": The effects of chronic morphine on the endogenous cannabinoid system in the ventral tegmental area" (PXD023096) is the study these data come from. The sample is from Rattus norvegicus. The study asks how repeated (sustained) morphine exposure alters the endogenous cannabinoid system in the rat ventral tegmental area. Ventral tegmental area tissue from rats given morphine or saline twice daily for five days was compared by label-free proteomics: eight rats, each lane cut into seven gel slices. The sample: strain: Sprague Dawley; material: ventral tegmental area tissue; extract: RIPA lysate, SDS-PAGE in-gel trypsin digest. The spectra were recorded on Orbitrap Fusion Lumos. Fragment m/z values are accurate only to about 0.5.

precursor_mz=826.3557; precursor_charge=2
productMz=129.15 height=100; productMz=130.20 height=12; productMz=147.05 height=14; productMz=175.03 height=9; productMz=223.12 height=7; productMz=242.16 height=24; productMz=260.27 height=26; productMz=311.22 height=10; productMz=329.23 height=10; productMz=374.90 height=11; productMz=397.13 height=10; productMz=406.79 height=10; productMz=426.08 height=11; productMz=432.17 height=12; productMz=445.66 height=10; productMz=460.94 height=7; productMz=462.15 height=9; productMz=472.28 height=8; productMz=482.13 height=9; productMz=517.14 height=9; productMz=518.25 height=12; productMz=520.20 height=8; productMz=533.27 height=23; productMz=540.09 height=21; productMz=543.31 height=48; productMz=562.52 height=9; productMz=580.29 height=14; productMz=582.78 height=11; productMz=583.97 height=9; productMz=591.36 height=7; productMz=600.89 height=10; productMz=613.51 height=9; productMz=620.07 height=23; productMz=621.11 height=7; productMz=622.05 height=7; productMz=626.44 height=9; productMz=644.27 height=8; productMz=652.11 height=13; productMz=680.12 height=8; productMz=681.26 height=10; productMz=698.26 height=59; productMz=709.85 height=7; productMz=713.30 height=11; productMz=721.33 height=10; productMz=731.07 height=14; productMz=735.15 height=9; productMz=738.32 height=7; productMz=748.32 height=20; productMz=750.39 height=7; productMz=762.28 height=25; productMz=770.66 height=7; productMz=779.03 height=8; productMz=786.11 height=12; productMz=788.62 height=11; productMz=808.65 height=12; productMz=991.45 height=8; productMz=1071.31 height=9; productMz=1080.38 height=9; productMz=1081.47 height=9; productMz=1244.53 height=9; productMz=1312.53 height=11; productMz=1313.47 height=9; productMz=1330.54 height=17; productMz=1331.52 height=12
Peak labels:
y1: 147.05
y2: 260.27
y4: 432.17
y5: 533.27
y7: 748.32
y7^2: 374.90
y10: 1080.38
y11^2: 622.05
b2: 242.16
y1-H2O: 129.15
y12-H3PO4: 1312.53
b3-H3PO4: 311.22
y12-H3PO4 13C: 1313.47
First choice: LKS(ph)YCNDQSTGDIK 75%; or LKSY(ph)CNDQSTGDIK 20%
Too few site-determining ions to place the modification firmly.
Protein match: Hypoxanthine-guanine phosphoribosyltransferase (Hprt1, P27605) | Location: 102-115 | Observed mass: 1650.697 Da